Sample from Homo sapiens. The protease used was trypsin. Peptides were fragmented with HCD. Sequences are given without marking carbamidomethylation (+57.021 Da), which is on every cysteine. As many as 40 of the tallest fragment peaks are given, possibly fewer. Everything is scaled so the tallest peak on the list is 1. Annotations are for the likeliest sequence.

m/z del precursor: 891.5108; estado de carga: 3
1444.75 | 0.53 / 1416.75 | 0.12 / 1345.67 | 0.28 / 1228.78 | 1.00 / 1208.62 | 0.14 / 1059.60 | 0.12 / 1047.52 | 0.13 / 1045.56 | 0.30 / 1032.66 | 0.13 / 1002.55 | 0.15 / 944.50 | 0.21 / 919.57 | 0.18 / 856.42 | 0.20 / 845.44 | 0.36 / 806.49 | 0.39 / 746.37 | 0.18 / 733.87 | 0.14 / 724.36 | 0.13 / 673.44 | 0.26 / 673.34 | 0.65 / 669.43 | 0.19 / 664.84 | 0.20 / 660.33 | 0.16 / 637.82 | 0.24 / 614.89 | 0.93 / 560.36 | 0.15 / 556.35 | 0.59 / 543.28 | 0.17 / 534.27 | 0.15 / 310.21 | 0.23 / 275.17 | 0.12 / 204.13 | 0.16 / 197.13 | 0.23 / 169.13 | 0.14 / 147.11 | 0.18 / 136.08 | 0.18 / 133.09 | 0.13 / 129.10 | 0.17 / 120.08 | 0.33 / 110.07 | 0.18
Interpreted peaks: 147.11 -> y1 +K; 204.13 -> y2 +G; 275.17 -> y3 +A; 556.35 -> y6 +PAL; 669.43 -> y7 +I; 806.49 -> y8 +H; 919.57 -> y9 +L; 1032.66 -> y10 +L; 1228.78 -> y12 +PV; 614.89 -> y12^2; 1047.52 -> b9; 637.82 -> b11^2 +LN; 1345.67 -> b12 +A; 673.34 -> b12^2; 1444.75 -> b13 +V; 1002.55 -> b18^2; 129.10 -> y1-H2O; 664.84 -> b12-NH3^2; 1416.75 -> a13; 169.13 -> internal VP-CO; 197.13 -> internal VP; 310.21 -> internal PVL; 560.36 -> internal PVLLH; 673.44 -> internal PVLLHI; 110.07 -> Imm-H; 120.08 -> Imm-F
Candidate peptides:
- EESGFLREVLNAVPVLLHIPALAGK [high, 99%]
Chemical formula: C123H202N32O34
Error: +1.7 ppm
Bond coverage: 12 of 24
From protein: Cytochrome P450 2D6 (CYP2D6, P10635)
Measured neutral mass: 2671.511 Da
Order taken from the database: E1-V9, L10-N11, P14-V15, P20-L22